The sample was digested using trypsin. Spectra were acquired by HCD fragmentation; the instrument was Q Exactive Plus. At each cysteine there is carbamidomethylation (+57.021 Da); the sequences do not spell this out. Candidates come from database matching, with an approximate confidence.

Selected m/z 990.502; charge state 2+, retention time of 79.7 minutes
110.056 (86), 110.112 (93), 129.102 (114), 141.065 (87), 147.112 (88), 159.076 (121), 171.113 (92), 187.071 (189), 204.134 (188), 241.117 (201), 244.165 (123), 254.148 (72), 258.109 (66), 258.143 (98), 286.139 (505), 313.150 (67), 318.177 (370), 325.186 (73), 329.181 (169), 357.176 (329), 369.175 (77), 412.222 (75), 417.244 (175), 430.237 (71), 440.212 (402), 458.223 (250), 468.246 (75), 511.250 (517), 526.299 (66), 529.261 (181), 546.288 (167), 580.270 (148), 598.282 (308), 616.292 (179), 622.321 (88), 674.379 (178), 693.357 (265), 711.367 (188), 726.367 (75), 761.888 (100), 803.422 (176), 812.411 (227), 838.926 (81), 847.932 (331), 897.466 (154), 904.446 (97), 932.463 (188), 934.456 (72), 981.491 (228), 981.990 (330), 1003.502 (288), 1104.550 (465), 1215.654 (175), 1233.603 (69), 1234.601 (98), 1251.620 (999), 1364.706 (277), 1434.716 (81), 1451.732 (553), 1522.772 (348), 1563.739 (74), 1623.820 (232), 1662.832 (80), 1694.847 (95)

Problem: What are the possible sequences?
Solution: N[+0.9840]AVATASIFTAEEKEVNGK, very high, 99%

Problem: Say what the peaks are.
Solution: 129.10 y1-H2O | 147.11 y1 | 159.08 a2 | 171.11 AV internal | 187.07 b2 | 204.13 y2 | 258.14 a3 | 286.14 b3 | 318.18 y3 | 329.18 a4 | 357.18 b4 | 417.24 y4 | 440.21 b5-H2O | 458.22 b5 | 511.25 b6-H2O | 529.26 b6 | 546.29 y5 | 598.28 b7-H2O | 616.29 b7 | 674.38 y6 | 711.37 b8-H2O | 726.37 y13++ | 761.89 y14++ | 803.42 y7 | 812.41 y15++ | 838.93 y16-H2O++ | 847.93 y16++ | 897.47 y17++ | 932.46 y8 | 981.49 precursor-H2O++ | 981.99 precursor-NH3++ | 1003.50 y9 | 1104.55 y10 | 1233.60 y11-H2O | 1234.60 y11-NH3 | 1251.62 y11 | 1364.71 y12 | 1434.72 b14 | 1451.73 y13 | 1522.77 y14 | 1563.74 b15 | 1623.82 y15 | 1662.83 b16 | 1694.85 y16

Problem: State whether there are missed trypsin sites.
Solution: 1 left uncut: after K14.

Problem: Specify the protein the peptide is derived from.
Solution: 23 kDa subunit of oxygen evolving system of photosystem II (AXG93_509s1060, A0A176W9F6), residues 327 to 345 (shared; other genes: 1).

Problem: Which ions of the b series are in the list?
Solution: b2, b3, b4, b5, b6, b7, b14, b15 and b16.